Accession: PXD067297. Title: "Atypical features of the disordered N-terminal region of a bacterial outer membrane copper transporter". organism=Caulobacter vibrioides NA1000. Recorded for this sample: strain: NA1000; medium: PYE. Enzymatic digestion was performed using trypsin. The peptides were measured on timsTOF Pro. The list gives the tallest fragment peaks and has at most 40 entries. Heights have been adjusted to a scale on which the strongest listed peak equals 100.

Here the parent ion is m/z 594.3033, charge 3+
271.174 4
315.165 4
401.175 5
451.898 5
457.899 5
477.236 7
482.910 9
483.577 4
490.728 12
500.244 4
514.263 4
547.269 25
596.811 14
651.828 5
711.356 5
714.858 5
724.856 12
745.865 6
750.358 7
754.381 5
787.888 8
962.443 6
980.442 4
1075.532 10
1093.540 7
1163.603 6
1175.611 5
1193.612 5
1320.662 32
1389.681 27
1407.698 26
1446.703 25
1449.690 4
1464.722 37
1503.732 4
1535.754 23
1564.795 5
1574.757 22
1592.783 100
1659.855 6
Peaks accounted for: 980.442 is b9; 490.728 is b9(2+); 1093.540 is b10; 547.269 is b10(2+); 596.811 is b11(2+); 1320.662 is b12; 1407.698 is b13; 1464.722 is b14; 1535.754 is b15; 1592.783 is b16; 962.443 is b9-H2O; 1075.532 is b10-H2O; 651.828 is b12-H2O(2+); 1389.681 is b13-H2O; 1446.703 is b14-H2O; 1574.757 is b16-H2O; 787.888 is b16-H2O(2+); 315.165 is int VQS
Candidates, best first: {"EYVGHGHTVIVQSGAGLG": "85%"}
Modified residues: none | Chemical formula: C78H121N23O25 | Mass error: -1.3 ppm | Intensity explained: 76% | Bond coverage: 8 of 17 | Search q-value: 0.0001 | Species: Caulobacter vibrioides | Measured neutral mass: 1779.888 Da | Order not fixed by the main ion series: E1-V9, L17-G18